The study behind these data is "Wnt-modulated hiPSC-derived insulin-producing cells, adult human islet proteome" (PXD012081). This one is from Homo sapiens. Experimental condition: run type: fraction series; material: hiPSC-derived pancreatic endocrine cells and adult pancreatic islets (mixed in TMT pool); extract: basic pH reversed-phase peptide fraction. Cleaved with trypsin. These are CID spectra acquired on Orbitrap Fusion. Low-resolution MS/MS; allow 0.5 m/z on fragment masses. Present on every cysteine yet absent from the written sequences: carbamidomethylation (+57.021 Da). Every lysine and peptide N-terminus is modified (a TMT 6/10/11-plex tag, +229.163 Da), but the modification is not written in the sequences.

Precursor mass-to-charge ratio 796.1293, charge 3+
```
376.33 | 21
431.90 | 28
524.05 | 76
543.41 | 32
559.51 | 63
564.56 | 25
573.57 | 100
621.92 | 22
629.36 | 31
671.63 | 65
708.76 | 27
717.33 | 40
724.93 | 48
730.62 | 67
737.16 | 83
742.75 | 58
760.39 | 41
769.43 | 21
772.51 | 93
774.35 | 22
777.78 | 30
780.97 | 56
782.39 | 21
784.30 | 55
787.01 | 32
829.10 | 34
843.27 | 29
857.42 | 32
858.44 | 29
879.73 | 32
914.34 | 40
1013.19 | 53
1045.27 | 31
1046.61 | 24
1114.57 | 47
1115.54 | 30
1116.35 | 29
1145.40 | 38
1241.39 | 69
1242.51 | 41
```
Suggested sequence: QKFPSVPVMALTATANPR [firm, 99%]
Chemical formula: C102[13C]8H182N26[15N]2O28S
Backbone bonds with an ion: 9 of 17
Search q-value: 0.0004
Protein's organism: Homo sapiens
Stretches of unproven order: Q1-F3, P4-S5, A13-R18
Ions assigned: {"b3²⁺": 431.90, "b7²⁺": 621.92, "b9²⁺": 737.16, "b10²⁺": 772.51, "b11²⁺": 829.10, "y8": 843.27, "b12²⁺": 879.73, "y9": 914.34, "y10": 1045.27, "b5": 1046.61, "b6": 1145.40, "y12": 1241.39}